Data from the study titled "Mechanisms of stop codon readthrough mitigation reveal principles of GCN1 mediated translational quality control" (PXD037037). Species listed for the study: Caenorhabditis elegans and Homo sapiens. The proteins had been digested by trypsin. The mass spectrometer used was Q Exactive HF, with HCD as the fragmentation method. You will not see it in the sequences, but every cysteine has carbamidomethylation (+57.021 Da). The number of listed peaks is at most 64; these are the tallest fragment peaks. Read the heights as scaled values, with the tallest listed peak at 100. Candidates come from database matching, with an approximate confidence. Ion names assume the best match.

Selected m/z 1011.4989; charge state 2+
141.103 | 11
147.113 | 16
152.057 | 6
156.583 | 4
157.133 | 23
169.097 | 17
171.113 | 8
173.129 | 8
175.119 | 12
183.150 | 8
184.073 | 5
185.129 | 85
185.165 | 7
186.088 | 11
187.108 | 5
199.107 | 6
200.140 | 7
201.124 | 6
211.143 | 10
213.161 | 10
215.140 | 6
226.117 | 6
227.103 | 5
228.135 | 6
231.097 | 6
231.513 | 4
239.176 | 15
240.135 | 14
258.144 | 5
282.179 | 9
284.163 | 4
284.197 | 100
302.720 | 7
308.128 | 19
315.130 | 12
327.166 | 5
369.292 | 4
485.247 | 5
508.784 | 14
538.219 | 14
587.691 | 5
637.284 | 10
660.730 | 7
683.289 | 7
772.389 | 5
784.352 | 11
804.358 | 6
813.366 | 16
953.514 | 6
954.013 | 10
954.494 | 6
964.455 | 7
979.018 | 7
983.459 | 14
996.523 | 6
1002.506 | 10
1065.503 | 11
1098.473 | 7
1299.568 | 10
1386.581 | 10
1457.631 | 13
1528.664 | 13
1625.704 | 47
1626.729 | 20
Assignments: nothing assigned
Putative IDs: no confident match
Observed mass: 2020.983 Da